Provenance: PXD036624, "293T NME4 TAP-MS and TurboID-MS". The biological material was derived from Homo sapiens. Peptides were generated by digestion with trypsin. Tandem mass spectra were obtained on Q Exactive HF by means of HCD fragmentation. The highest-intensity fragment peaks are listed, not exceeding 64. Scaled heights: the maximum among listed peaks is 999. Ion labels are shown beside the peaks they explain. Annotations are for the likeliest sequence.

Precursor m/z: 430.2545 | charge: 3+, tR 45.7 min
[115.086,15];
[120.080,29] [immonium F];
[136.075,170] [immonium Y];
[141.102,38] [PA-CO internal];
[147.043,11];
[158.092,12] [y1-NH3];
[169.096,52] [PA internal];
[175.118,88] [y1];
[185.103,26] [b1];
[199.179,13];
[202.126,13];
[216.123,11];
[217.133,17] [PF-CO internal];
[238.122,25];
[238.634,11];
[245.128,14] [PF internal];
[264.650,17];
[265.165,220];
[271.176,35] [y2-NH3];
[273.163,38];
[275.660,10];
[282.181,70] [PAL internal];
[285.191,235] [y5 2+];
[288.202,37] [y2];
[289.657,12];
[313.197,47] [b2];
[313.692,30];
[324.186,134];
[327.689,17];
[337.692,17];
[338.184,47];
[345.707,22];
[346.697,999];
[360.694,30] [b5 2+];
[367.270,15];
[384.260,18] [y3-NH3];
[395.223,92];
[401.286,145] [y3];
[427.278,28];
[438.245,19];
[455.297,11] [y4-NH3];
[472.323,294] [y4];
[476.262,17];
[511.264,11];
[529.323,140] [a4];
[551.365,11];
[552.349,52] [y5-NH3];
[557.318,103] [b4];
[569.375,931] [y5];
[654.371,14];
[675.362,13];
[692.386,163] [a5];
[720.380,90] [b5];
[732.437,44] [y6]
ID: (+27.99)-RKPFYPALIR [very likely, 85%]
Modifications: formylation on the N-terminus; Calculated mass: 1287.7452 Da; Mass error: -2.7 ppm; Cleavages seen: 8 of 9; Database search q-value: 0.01; Protein match: Nucleoside diphosphate kinase, mitochondrial (NME4, O00746); Location: 90-99; Taxon: Homo sapiens; Neutral mass: 1287.742 Da